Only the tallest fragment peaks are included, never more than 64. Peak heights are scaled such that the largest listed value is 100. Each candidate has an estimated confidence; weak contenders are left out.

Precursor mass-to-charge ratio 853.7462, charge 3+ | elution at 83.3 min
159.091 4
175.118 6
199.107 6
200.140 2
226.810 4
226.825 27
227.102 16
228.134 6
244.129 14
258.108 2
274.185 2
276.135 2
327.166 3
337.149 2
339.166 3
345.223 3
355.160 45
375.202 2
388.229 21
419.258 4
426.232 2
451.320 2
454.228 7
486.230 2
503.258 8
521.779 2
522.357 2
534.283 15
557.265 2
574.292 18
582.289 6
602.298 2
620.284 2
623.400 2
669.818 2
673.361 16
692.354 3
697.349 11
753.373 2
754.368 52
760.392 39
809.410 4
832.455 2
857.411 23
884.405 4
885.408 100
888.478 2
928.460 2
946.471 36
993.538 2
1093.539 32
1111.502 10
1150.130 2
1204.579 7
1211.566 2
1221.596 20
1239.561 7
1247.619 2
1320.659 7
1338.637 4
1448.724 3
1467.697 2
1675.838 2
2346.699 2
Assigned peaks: 175.118 -> y1 +R | 274.185 -> y2 +V | 388.229 -> y3 +N | 503.258 -> y4 +D | 574.292 -> y5 +A | 673.361 -> y6 +V | 760.392 -> y7 +S | 946.471 -> y8 +W | 1093.539 -> y9 +F | 1221.596 -> y10 +Q | 1320.659 -> y11 +V | 1448.724 -> y12 +Q | 419.258 -> b1 +(tmtpro)-N | 534.283 -> b2 +D | 697.349 -> b3 +Y | 754.368 -> b4 +G | 885.408 -> b5 +M | 1111.502 -> b7 +PE | 1239.561 -> b8 +Q | 1338.637 -> b9 +V | 486.230 -> y4-NH3 | 557.265 -> y5-NH3 | 928.460 -> y8-H2O | 1204.579 -> y10-NH3 | 602.298 -> y10-H2O++ | 857.411 -> a5 | 1211.566 -> a8 | 199.107 -> internal PE-CO | 200.140 -> internal QV-CO | 227.102 -> internal PE | 228.134 -> internal QV | 258.108 -> internal EQ | 276.135 -> internal QF | 337.149 -> internal PEQ-H2O | 355.160 -> internal PEQ | 375.202 -> internal VQF | 454.228 -> internal PEQV | 582.289 -> internal PEQVQ | 159.091 -> imm W
Peptide call: (tmtpro)-NDYGMPEQVQFWSVADNVR - very strong
Calculated mass: 2558.2185 Da | Cleavages seen: 17 of 18 | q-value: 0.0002 | Measured neutral mass: 2558.217 Da | Residues whose order the peaks leave open: P6-E7

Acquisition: Enzyme used for proteolysis: trypsin. What were the spectra measured on? Orbitrap Fusion Lumos.